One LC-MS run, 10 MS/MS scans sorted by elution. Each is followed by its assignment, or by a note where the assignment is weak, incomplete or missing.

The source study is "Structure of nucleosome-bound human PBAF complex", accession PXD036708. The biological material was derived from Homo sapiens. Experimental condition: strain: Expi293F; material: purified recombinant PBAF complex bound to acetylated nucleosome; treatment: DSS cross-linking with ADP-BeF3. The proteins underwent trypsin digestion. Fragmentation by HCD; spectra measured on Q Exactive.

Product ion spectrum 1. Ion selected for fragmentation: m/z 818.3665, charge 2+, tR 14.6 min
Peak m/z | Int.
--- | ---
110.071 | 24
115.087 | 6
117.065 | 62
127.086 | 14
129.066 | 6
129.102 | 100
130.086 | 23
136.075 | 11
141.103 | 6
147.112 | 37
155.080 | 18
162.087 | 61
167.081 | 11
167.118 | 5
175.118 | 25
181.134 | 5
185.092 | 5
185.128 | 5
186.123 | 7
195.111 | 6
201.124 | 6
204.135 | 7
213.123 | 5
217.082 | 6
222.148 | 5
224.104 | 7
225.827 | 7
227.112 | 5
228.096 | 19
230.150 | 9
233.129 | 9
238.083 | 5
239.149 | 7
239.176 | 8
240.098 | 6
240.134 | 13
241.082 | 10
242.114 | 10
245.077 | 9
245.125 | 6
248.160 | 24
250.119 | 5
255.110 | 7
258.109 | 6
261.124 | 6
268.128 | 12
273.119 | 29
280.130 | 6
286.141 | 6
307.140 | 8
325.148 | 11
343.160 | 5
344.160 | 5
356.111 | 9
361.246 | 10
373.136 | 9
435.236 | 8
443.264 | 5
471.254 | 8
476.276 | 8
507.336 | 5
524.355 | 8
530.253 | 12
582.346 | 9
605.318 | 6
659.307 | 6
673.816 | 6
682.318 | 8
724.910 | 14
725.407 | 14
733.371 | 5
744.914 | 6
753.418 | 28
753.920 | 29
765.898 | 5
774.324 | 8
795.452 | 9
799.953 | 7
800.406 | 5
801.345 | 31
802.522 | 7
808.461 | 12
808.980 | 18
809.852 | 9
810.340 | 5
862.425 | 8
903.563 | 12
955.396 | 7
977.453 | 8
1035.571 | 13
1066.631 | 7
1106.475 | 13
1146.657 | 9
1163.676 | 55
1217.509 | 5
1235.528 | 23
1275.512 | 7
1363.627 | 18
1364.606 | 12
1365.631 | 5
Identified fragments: {"y1": 147.112, "y2": 248.160, "y3": 361.246, "y4": 476.276, "y5": 605.318, "y6": 733.371, "y7": 862.425, "y8": 977.453, "y9": 1106.475, "y10": 1235.528, "y11": 1363.627, "y11²⁺": 682.318, "b2": 273.119, "b4": 530.253, "b5": 659.307, "b6": 774.324, "b10": 1275.512, "y1-H2O": 129.102, "y1-NH3": 130.086, "y2-H2O": 230.150, "y10-H2O": 1217.509, "b2-H2O": 255.110, "a1": 117.065, "a2": 245.125, "precursor-NH3²⁺": 809.852, "internal DEQ": 373.136}
Shortlist:
1. [+57.0215]-SQKEEDEQEDLTK | 70%

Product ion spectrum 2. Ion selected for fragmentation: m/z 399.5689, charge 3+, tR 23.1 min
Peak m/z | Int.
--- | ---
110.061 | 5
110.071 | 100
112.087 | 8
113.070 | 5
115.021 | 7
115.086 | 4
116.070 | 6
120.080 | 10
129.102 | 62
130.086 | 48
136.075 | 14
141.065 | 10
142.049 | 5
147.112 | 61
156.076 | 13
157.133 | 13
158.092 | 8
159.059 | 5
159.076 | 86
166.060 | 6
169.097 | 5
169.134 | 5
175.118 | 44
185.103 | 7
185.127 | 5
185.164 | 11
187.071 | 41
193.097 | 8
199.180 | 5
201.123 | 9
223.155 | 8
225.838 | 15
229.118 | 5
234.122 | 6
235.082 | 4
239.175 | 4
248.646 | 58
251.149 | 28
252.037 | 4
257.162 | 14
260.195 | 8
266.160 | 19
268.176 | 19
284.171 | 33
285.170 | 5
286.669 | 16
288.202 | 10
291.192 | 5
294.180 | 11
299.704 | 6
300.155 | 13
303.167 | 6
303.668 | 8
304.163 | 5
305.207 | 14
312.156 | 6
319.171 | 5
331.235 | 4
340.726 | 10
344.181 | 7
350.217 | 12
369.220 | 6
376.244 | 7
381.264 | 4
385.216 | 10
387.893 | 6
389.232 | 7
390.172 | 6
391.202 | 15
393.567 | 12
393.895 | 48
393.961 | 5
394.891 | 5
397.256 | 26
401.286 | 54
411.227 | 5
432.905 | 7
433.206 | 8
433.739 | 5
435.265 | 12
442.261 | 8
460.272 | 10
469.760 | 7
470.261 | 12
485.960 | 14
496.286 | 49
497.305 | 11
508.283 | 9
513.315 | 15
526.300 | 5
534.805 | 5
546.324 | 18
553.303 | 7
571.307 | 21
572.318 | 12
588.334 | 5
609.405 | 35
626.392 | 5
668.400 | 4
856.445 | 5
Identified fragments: {"y1": 147.112, "y2": 260.195, "y3": 331.235, "y4": 460.272, "y5": 571.307, "y9²⁺": 534.805, "b4": 513.315, "b4²⁺": 257.162, "b5": 626.392, "b6²⁺": 369.220, "b7²⁺": 433.739, "y1-H2O": 129.102, "y1-NH3": 130.086, "y4-H2O": 442.261, "y5-H2O": 553.303, "y7-H2O²⁺": 391.202, "y9-NH3²⁺": 526.300, "b2-NH3": 268.176, "b3-NH3": 381.264, "b4-NH3": 496.286, "b4-NH3²⁺": 248.646, "precursor-H2O³⁺": 393.567, "precursor-NH3³⁺": 393.895, "internal RLD": 385.216, "immonium R-NH3": 112.087}
Shortlist:
1. KRLDIQ[-17.0265]EALK | 55%

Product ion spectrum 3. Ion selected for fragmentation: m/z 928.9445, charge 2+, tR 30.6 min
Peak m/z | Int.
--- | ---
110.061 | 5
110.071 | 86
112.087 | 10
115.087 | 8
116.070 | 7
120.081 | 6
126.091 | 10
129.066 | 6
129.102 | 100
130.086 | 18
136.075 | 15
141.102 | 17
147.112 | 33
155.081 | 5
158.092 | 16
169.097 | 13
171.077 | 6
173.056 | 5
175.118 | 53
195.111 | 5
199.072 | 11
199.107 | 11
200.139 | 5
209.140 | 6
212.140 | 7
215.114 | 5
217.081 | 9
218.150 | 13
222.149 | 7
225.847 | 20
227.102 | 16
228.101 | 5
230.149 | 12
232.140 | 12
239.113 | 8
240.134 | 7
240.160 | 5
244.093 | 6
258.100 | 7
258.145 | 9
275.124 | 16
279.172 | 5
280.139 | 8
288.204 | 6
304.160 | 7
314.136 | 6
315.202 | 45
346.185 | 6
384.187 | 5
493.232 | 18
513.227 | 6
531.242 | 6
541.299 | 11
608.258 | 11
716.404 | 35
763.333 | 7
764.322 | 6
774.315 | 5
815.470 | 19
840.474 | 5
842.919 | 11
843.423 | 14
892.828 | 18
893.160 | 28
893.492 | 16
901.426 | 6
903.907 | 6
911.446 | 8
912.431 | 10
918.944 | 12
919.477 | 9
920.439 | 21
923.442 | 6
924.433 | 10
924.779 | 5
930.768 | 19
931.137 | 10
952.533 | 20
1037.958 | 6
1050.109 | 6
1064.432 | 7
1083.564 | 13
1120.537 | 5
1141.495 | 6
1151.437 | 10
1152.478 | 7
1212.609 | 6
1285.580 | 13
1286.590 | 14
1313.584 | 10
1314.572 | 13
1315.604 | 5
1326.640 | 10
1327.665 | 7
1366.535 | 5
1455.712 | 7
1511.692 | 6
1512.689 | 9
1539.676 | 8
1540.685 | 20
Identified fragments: {"y1": 175.118, "y2": 232.140, "y3": 346.185, "y7": 716.404, "y8": 815.470, "y9": 952.533, "y10": 1083.564, "y11": 1212.609, "y12": 1326.640, "y13": 1455.712, "y15²⁺": 842.919, "b2": 173.056, "b5": 531.242, "b7": 774.315, "b10": 1141.495, "b14": 1511.692, "y1-NH3": 158.092, "y2-NH3": 215.114, "b4-H2O": 384.187, "b5-H2O": 513.227, "precursor-NH3²⁺": 920.439, "internal GSL-H2O": 240.134, "internal GSL": 258.145, "immonium H": 110.071, "immonium R-NH3": 112.087, "y15²⁺ M+1": 843.423, "b14 M+1": 1512.689}
Shortlist:
1. GDTKENEMHVGSLLNGR | 99%
PTMs: none | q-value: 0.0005 | Specificity: one end was not made by the enzyme | Order not shown by the fragments: G1-D2, T3-K4, G11-L14

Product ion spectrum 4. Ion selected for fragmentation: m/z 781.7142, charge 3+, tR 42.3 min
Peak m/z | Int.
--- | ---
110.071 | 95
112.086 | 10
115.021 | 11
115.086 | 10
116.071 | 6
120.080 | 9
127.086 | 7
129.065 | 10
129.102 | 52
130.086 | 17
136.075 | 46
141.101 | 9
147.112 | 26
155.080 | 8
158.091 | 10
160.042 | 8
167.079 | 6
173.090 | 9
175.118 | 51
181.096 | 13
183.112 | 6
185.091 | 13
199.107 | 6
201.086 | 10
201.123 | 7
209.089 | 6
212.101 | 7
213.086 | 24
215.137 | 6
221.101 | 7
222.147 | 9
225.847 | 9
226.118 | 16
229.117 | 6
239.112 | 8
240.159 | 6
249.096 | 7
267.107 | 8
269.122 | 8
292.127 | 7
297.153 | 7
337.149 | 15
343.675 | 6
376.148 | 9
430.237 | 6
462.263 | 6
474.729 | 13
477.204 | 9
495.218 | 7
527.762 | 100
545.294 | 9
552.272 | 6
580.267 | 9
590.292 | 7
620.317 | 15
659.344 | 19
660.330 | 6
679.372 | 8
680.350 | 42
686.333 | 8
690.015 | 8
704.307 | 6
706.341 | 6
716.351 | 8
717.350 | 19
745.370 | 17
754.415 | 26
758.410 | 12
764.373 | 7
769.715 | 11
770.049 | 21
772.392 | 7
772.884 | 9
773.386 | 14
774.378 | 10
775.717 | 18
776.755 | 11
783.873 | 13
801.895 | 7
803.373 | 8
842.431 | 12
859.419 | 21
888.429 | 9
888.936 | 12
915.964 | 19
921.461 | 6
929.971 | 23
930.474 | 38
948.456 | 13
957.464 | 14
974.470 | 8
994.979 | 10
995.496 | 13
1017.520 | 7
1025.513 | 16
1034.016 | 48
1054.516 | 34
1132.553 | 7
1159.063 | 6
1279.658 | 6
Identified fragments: {"y1": 175.118, "y4": 545.294, "y5": 660.330, "y6": 717.350, "y9": 1017.520, "y10": 1132.553, "y13²⁺": 745.370, "y14²⁺": 801.895, "y15²⁺": 859.419, "y16²⁺": 915.964, "y18²⁺": 994.979, "y1-NH3": 158.091, "y12-NH3²⁺": 686.333, "y17-H2O²⁺": 957.464, "b2-H2O": 209.089, "b3-H2O": 337.149, "b5-H2O": 495.218, "a2": 199.107, "precursor-H2O³⁺": 775.717, "immonium R-NH3": 112.086}
Shortlist:
1. EPQGTLDITQQDTAKGDQLER | 99%
PTMs: none | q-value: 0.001 | Specificity: one end was not made by the enzyme | Order not shown by the fragments: E1-Q3, G4-T5, T9-Q11, T13-K15, Q18-E20

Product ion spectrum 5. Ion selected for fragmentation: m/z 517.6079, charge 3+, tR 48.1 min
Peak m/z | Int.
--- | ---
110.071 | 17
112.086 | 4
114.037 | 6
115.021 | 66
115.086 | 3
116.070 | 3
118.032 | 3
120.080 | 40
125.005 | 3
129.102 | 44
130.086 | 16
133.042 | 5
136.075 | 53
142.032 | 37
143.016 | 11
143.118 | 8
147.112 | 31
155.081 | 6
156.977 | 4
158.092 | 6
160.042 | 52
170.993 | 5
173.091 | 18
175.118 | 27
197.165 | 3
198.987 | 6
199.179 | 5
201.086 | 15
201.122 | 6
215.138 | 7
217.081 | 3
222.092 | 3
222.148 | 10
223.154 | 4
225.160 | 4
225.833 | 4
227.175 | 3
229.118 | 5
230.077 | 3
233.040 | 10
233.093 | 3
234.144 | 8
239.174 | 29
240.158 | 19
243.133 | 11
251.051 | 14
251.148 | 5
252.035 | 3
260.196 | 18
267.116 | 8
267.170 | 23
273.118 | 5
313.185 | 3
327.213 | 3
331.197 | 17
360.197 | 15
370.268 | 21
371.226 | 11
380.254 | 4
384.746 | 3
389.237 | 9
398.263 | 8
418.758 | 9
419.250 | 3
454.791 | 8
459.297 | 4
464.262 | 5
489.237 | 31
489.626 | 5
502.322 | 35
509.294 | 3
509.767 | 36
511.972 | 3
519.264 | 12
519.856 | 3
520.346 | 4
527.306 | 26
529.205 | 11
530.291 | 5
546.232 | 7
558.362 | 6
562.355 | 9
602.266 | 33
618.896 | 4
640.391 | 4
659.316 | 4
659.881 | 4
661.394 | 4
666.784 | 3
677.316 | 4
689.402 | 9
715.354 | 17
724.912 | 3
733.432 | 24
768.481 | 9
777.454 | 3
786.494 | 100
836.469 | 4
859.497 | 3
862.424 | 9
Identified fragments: {"y1": 147.112, "y2": 234.144, "y3": 331.197, "y5": 558.362, "y6": 689.402, "y7": 836.469, "b2": 327.213, "b4": 602.266, "b5": 715.354, "b6": 862.424, "y1-H2O": 129.102, "y1-NH3": 130.086, "y3-H2O": 313.185, "immonium R-NH3": 112.086, "immonium F": 120.080, "immonium C(cam)": 133.042}
Shortlist:
1. [+57.0215]-RLC[+57.0215]DLFMVKPSK | 65%

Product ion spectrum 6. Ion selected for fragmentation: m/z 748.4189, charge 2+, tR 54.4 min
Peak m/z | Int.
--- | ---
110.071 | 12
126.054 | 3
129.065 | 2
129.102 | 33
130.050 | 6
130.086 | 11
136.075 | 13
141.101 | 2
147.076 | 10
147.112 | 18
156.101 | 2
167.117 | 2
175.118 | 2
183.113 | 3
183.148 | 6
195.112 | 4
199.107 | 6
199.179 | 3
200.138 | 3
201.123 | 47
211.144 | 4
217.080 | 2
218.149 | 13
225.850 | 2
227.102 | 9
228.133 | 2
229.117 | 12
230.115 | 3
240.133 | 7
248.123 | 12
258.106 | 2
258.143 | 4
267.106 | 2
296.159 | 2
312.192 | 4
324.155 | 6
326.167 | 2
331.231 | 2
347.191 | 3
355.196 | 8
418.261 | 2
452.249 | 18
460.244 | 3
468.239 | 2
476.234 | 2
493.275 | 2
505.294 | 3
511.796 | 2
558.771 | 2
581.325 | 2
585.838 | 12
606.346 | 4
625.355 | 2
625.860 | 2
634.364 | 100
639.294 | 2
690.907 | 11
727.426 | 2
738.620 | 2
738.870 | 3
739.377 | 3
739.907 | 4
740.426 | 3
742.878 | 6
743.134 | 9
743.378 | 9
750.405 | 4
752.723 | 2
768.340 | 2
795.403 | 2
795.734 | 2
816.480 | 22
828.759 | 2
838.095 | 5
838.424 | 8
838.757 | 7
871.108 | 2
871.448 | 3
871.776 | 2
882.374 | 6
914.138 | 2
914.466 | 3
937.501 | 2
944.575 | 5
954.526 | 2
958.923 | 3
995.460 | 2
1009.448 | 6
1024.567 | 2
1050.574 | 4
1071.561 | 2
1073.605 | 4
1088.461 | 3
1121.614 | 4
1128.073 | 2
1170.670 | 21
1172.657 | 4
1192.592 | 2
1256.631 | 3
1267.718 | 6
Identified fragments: {"y1": 147.112, "y2": 218.149, "y3": 331.231, "y4": 418.261, "y5": 505.294, "y6": 606.346, "y8": 816.480, "y9": 944.575, "y10": 1073.605, "y11": 1170.670, "y11²⁺": 585.838, "y12": 1267.718, "y12²⁺": 634.364, "y13²⁺": 690.907, "b2": 229.117, "b3": 326.167, "y1-H2O": 129.102, "y1-NH3": 130.086, "y2-H2O": 200.138, "y12-H2O²⁺": 625.355, "a2": 201.123, "precursor-NH3²⁺": 739.907, "internal PP-CO": 167.117, "internal LP-CO": 183.148, "internal PP": 195.112, "internal PE-CO": 199.107, "internal LP": 211.144, "internal PE": 227.102, "internal EK-H2O": 240.133, "internal EK": 258.143, "internal PLT": 312.192, "internal PPE": 324.155, "internal PEK": 355.196, "internal PPEK": 452.249, "y12-H2O²⁺ M+1": 625.860}
Shortlist:
1. DLPPEKPLTSSLAK | 99%
PTMs: none | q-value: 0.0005 | Specificity: one end was not made by the enzyme | Order not shown by the fragments: P7-L8

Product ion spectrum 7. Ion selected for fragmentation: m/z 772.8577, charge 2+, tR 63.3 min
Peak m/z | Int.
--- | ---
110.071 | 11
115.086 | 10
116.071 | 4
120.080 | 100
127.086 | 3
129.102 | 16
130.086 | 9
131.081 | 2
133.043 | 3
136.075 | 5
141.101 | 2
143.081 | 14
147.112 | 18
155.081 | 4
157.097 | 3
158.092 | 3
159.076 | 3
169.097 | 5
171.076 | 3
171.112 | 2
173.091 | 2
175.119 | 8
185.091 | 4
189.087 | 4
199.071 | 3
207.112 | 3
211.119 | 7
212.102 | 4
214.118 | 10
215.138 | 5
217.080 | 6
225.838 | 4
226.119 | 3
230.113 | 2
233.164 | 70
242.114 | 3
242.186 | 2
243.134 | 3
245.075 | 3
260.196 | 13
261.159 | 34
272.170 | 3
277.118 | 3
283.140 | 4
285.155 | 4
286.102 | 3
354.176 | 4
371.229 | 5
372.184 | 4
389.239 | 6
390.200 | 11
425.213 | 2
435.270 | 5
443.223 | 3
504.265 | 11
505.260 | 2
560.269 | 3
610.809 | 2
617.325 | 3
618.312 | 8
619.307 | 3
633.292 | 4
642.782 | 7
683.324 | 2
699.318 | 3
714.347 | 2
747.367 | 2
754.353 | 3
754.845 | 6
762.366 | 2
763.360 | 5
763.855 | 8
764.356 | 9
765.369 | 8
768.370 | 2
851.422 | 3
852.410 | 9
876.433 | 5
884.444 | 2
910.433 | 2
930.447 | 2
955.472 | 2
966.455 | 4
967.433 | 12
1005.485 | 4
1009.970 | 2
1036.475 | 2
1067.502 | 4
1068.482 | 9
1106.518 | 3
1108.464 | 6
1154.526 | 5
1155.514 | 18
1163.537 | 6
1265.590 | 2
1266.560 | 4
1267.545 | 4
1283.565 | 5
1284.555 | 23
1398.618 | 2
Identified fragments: {"y1": 147.112, "y2": 260.196, "y3": 389.239, "y4": 504.265, "y5": 618.312, "y6": 765.369, "y7": 852.410, "y8": 967.433, "y9": 1068.482, "y10": 1155.514, "y11": 1284.555, "y11²⁺": 642.782, "y12²⁺": 699.318, "b2": 261.159, "b3": 390.200, "y1-H2O": 129.102, "y1-NH3": 130.086, "y2-H2O": 242.186, "y3-H2O": 371.229, "y6-H2O": 747.367, "b5-H2O": 560.269, "a2": 233.164, "precursor-H2O²⁺": 763.855, "internal ST-H2O": 171.076, "internal ST": 189.087, "internal ES-H2O": 199.071, "internal LE-CO": 215.138, "internal ES": 217.080, "internal LE": 243.134, "internal N[+0.9840]E": 245.075, "immonium F": 120.080, "precursor-H2O²⁺ M+1": 764.356}
Shortlist:
1. FLESTDSFNN[+0.9840]ELK | 98%
PTMs: deamidation on N10 | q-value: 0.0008 | Order not shown by the fragments: none

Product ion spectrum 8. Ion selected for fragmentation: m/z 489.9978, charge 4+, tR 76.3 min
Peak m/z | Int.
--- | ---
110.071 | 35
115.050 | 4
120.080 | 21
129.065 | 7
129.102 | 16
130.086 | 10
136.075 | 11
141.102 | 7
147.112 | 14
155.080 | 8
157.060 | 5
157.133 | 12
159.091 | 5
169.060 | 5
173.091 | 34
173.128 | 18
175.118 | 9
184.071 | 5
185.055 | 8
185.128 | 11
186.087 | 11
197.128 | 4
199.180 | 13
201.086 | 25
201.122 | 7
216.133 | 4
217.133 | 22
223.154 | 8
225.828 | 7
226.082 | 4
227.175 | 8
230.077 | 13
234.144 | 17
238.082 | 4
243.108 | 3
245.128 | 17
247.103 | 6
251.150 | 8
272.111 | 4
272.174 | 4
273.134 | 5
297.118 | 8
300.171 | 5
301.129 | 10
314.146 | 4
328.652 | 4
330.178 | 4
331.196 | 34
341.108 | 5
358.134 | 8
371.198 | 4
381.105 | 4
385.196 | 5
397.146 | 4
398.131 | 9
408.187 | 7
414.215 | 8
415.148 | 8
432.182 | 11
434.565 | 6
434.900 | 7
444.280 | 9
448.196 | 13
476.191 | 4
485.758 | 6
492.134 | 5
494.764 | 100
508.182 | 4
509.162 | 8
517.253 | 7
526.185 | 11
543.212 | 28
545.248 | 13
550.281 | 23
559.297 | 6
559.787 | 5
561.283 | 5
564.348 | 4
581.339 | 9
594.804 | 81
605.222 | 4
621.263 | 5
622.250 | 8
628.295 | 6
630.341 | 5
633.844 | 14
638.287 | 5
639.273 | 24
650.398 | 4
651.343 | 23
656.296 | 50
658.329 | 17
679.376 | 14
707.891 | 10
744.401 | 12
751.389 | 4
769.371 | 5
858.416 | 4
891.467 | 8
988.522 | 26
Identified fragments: {"y1": 147.112, "y2": 234.144, "y3": 331.196, "y4": 444.280, "y5": 581.339, "y6": 744.401, "y7": 891.467, "y8": 988.522, "y8²⁺": 494.764, "y8³⁺": 330.178, "y10²⁺": 594.804, "y11²⁺": 651.343, "y11³⁺": 434.565, "y12²⁺": 707.891, "b2": 230.077, "b3": 358.134, "b5": 543.212, "b6": 656.296, "y1-H2O": 129.102, "y1-NH3": 130.086, "y2-H2O": 216.133, "y8-H2O²⁺": 485.758, "y9-H2O²⁺": 550.281, "b3-NH3": 341.108, "b4-H2O": 397.146, "b4-NH3": 398.131, "b5-NH3": 526.185, "b6-H2O": 638.287, "b6-NH3": 639.273, "internal IA-CO": 157.133, "internal AE-CO": 173.091, "internal IA": 185.128, "internal QG": 186.087, "internal LI-CO": 199.180, "internal AE": 201.086, "internal PF-CO": 217.133, "internal HL-CO": 223.154, "internal LI": 227.175, "internal PF": 245.128, "internal HL": 251.150, "internal YH-CO": 273.134, "internal YH": 301.129, "internal QGQ": 314.146, "internal PFY": 408.187, "internal YHL": 414.215, "internal FYH": 448.196, "internal PFYH": 545.248, "internal FYHL": 561.283, "internal PFYHL": 658.329, "immonium H": 110.071, "immonium F": 120.080, "immonium Y": 136.075, "y11³⁺ M+1": 434.900}
Shortlist:
1. NN[+0.9840]QGQLIAEPFYHLPSK | 75%
2. N[+0.9840]NQGQLIAEPFYHLPSK | 20%

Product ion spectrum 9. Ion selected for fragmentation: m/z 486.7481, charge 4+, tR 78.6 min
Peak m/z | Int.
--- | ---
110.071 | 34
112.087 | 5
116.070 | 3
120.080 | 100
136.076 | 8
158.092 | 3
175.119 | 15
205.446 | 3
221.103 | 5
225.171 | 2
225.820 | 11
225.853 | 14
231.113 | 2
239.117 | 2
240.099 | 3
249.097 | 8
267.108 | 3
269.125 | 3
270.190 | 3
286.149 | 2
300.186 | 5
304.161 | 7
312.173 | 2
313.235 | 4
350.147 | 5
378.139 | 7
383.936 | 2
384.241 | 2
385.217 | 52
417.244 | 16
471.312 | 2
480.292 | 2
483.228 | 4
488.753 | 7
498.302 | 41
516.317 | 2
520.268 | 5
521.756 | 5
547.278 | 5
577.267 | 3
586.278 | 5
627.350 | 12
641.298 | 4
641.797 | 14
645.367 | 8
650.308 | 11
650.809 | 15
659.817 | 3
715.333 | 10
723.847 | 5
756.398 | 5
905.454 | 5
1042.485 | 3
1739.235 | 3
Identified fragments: {"y1": 175.119, "y2": 304.161, "y3": 417.244, "y4": 516.317, "y5": 627.350, "y7": 905.454, "y8²⁺": 521.756, "y9²⁺": 586.278, "y10²⁺": 650.308, "y11²⁺": 723.847, "b2": 270.190, "b3": 385.217, "b4": 498.302, "b5": 645.367, "b8²⁺": 520.268, "y1-NH3": 158.092, "y2-H2O": 286.149, "y10-H2O²⁺": 641.298, "y10-NH3²⁺": 641.797, "y11-NH3²⁺": 715.333, "b4-H2O": 480.292, "b6-NH3": 756.398, "b9-NH3²⁺": 577.267, "b10-NH3²⁺": 650.809, "internal EH-H2O": 249.097, "internal EH": 267.108, "immonium H": 110.071, "immonium R-NH3": 112.087, "immonium F": 120.080}
Shortlist:
1. RLDLFQEHMFE[-18.0106]VLER | 90%
PTMs: dehydration on E11 | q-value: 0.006 | Order not shown by the fragments: R1-L2, M9-F10

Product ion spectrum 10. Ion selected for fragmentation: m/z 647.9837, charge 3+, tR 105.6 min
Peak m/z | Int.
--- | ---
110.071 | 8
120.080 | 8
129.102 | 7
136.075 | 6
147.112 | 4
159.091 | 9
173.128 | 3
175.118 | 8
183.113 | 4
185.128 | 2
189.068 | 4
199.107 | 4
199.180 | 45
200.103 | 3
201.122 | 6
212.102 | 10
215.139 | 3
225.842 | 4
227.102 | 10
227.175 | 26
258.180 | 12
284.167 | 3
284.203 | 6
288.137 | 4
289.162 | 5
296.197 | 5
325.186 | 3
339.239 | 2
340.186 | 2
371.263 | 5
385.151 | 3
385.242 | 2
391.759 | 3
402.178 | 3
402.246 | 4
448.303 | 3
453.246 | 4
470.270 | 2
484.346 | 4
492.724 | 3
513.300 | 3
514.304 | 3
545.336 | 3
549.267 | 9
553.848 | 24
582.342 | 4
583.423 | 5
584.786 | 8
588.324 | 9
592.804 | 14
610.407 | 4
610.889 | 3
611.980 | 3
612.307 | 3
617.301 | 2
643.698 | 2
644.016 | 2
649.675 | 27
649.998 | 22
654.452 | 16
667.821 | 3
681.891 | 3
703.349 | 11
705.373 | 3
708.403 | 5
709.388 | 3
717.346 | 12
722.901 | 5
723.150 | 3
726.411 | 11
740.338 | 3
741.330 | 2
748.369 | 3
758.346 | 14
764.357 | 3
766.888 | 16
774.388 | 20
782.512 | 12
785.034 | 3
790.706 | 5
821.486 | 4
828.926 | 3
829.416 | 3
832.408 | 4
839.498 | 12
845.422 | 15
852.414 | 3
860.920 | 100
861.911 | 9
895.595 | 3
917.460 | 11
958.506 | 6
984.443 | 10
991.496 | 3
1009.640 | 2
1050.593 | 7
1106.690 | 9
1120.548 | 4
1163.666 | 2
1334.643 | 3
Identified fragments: {"y1": 175.118, "y2": 289.162, "y3": 402.246, "y4": 588.324, "y5": 703.349, "y6": 774.388, "y7": 845.422, "y8": 958.506, "y10²⁺": 592.804, "b3": 402.178, "b7": 758.346, "b9": 984.443, "b3-NH3": 385.151, "b7-H2O": 740.338, "b7-NH3": 741.330, "immonium W": 159.091}
Shortlist:
1. QC[+57.0215]LLN[+0.9840]GAPELAADWLNR | 95%
PTMs: carbamidomethylation on C2 and deamidation on N5 | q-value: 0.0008 | Order not shown by the fragments: Q1-L3, L4-A7, P8-E9